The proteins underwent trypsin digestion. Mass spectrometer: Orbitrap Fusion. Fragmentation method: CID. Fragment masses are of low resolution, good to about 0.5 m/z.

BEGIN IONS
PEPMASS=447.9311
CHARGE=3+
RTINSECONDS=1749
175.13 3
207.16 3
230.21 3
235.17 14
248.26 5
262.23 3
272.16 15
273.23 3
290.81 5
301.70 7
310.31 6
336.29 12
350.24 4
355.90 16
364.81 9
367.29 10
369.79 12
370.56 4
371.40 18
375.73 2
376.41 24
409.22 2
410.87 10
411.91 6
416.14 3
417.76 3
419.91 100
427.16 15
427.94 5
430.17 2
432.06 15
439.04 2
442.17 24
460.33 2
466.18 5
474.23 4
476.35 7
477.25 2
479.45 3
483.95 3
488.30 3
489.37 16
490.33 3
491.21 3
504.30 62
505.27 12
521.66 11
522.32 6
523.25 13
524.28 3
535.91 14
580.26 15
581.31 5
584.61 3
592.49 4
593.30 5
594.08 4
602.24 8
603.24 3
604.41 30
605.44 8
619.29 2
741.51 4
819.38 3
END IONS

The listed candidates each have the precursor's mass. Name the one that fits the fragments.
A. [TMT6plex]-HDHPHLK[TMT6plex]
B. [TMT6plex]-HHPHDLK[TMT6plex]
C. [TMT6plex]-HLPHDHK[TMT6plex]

It's B: [TMT6plex]-HHPHDLK[TMT6plex]. Matched ions (b and y): 8 for A, 12 for B and 5 for C.

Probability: 99%
Explained peaks:
ion	m/z
y5++	419.91
b2	504.30
y3	604.41
precursor-H2O+++	442.17
y1	376.41
y4++	371.40
y2	489.37
b5++	427.16
b4++	369.79
b2 isotope	505.27
y5-H2O++	410.87
b1	367.29
y3 isotope	605.44
a2	476.35
y4	741.51
y6++	488.30
y2 isotope	490.33